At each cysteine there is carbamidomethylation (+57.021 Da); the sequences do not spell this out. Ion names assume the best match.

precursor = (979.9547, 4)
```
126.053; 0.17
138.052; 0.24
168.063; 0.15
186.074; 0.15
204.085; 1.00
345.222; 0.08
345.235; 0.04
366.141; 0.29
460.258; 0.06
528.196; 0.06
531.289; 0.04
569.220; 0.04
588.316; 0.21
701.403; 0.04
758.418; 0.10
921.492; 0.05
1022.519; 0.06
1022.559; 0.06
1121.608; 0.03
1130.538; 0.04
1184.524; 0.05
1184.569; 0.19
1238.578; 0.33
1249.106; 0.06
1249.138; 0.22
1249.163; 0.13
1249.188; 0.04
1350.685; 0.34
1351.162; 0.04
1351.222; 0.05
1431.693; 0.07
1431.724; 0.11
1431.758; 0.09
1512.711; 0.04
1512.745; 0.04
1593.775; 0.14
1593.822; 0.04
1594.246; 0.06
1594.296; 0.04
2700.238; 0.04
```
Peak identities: no ion series assigned
Rank 1: none found
Precursor neutral mass: 3915.790 Da

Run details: Sample source (organism): Rattus rattus. Protein digestion was performed with trypsin. The measurements were made on TripleTOF 5600.